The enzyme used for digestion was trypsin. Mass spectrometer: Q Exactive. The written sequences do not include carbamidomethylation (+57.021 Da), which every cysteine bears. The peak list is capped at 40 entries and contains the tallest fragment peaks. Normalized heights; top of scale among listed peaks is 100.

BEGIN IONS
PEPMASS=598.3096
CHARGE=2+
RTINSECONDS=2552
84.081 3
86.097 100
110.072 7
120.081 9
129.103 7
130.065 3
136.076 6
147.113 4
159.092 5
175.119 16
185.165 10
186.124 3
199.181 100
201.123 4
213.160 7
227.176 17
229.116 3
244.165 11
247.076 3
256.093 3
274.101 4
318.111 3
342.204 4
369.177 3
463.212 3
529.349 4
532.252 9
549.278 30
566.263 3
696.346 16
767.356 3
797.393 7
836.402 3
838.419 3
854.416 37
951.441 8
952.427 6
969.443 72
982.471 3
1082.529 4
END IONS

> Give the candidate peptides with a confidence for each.
LIDGTFPNYR
Confidence in the match: 99%
Lower-ranked matches: none found

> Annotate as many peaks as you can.
86.097 -> imm L/I | 120.081 -> imm F | 136.076 -> imm Y | 175.119 -> y1 | 199.181 -> a2 | 201.123 -> internal ID-CO | 227.176 -> b2 | 229.116 -> internal ID | 256.093 -> internal DGT-H2O | 274.101 -> internal DGT | 342.204 -> b3 | 532.252 -> y4-NH3 | 549.278 -> y4 | 696.346 -> y5 | 797.393 -> y6 | 836.402 -> y7-H2O | 854.416 -> y7 | 951.441 -> y8-H2O | 969.443 -> y8 | 1082.529 -> y9

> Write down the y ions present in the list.
y1, y4, y5, y6, y7, y8 and y9.

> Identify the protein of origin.
DNA polymerase III, beta chain (FRAAL1257, Q0RRA2), residues 256 to 265.

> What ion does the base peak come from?
It is a2 at m/z 199.181: the first 2 residues (LI), charge 1+, minus CO.

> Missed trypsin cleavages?
No site was missed.